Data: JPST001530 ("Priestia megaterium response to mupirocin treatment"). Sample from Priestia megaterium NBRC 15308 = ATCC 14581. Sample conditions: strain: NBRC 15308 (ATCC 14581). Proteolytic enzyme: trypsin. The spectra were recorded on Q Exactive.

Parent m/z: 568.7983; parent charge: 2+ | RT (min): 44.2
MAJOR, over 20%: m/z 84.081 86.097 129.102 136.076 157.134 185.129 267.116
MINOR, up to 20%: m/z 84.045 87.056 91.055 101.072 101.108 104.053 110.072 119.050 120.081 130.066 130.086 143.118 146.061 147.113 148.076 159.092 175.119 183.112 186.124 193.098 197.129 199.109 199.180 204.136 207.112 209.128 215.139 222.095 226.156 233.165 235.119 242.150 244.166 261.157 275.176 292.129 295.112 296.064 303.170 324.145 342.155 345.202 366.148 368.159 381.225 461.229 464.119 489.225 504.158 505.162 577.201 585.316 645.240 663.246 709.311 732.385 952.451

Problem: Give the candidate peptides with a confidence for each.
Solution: LAGYFGFHPK
Confidence in the match: 0.99
Close rivals: none close

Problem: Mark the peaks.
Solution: imm. K-NH3 84.081 | imm. L/I 86.097 | imm. K 101.108 | imm. H 110.072 | imm. F 120.081 | y1-H2O 129.102 | y1-NH3 130.086 | imm. Y 136.076 | y1 147.113 | a2 157.134 | b2 185.129 | y2-H2O 226.156 | internal-HP 235.119 | b3 242.150 | y2 244.166 | internal-AGY 292.129 | internal-GFH 342.155 | internal-GYF 368.159 | y3 381.225 | internal-FGFH 489.225 | y5 585.316 | y6 732.385

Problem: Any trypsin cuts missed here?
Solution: There are none.

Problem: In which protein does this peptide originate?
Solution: Sirohydrochlorin cobaltochelatase (cbiX, O87690), residues 229 to 238 (shared; other genes: 6).

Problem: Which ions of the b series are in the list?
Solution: b2 and b3.